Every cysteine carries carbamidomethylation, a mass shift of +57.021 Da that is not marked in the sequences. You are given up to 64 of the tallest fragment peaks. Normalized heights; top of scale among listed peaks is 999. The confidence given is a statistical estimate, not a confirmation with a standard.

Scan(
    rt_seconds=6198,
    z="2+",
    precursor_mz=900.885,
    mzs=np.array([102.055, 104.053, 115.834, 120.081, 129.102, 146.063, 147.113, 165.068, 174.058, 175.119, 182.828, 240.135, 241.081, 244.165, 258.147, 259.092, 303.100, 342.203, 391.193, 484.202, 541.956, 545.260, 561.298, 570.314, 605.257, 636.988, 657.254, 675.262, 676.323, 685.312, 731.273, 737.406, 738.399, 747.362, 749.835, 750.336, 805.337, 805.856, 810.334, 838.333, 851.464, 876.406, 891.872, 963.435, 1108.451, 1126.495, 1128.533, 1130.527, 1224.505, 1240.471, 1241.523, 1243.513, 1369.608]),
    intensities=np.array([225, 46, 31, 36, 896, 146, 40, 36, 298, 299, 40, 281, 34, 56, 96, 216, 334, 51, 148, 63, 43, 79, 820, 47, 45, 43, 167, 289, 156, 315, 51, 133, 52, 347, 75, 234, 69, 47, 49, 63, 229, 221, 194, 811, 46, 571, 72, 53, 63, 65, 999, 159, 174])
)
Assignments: 1241.523 is y11; 561.298 is y5; 963.435 is y9; 1126.495 is y10; 747.362 is y7; 303.100 is b2; 685.312 is y12²⁺; 175.119 is y1; 174.058 is b1; 675.262 is b5; 102.055 is E immonium; 876.406 is y8; 259.092 is internal EE; 891.872 is prec-H2O²⁺; 1369.608 is y12; 657.254 is b5-H2O; 676.323 is y6; 391.193 is y3; 146.063 is a1; 749.835 is y13²⁺; 1240.471 is b10; 1224.505 is y11-NH3; 838.333 is b6; 810.334 is a6; 104.053 is M immonium; 241.081 is internal EE-H2O
Candidate: (ac)-MEEKDYSEADGLSER
Probability: 99%
Other contenders: -
PTMs: acetylation on the N-terminus
Chemical formula: C73H113N19O32S
Share of listed intensity explained: 70%
Bonds covered: 12 of 14
Protein: Band 4.1-like protein 1 (EPB41L1, Q9H4G0)
Location: 63-77
Neutral mass: 1799.755 Da

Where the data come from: Derived from Homo sapiens. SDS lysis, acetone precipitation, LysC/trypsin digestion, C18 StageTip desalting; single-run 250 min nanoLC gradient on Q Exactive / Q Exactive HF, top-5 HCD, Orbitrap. Conditions of this sample: material: cell line; strain: OVCA433. Fragmented using HCD.